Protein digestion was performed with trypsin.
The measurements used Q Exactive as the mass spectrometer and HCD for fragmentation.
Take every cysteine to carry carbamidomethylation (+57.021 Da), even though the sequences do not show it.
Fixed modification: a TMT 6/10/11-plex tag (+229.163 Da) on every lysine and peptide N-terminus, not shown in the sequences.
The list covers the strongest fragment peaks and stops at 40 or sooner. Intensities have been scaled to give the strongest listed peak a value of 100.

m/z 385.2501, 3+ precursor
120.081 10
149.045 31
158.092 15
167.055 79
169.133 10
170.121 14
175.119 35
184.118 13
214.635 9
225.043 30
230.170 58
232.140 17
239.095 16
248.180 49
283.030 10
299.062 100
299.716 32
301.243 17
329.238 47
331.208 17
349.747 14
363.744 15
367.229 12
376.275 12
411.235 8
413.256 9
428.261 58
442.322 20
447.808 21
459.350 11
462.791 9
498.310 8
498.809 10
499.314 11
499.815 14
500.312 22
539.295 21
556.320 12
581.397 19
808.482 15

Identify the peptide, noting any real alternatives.
VIRQPVGR, probability 0.99

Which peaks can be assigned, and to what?
158.092 = y1-NH3, 175.119 = y1, 214.635 = y4²⁺, 230.170 = intact tag, 232.140 = y2, 299.716 = b3²⁺, 301.243 = a1, 329.238 = b1, 331.208 = y3, 363.744 = b4²⁺, 411.235 = y4-NH3, 413.256 = y7²⁺, 428.261 = y4, 442.322 = b2, 539.295 = y5-NH3, 556.320 = y5, 581.397 = b3-NH3, 808.482 = y7-NH3